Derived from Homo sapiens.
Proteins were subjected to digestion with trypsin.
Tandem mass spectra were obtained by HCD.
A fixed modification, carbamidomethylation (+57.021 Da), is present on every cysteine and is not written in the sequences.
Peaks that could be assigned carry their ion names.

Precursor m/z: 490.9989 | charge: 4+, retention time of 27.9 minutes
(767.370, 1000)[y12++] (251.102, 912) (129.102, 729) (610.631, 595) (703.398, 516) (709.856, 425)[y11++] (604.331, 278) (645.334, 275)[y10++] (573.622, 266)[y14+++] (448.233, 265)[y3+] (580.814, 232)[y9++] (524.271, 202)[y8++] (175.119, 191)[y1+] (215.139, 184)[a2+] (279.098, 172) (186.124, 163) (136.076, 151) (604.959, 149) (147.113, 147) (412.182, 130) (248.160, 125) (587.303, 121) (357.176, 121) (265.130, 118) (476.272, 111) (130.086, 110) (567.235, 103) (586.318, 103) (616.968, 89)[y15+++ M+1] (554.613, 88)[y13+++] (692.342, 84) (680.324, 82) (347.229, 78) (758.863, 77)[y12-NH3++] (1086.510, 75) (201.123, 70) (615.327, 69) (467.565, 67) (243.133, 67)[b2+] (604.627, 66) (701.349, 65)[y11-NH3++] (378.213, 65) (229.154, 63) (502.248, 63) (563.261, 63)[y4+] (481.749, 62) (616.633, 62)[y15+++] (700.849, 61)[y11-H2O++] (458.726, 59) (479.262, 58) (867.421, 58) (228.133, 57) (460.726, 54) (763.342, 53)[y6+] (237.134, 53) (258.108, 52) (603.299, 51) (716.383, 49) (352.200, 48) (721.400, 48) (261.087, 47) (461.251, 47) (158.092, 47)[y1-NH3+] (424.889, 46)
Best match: IEGKDEEIKRAEDLCR [confident, 99%]
Modifications: only the fixed ones | Molecular formula: C80H137N25O30S | Mass error: -1.0 ppm | Share of listed intensity explained: 37% | Cleavages seen: 12 of 15 | Protein: Leucine zipper protein 1 (LUZP1, Q86V48) | Species: Homo sapiens | Residues whose order the peaks leave open: K9-R10, A11-E12, L14-C15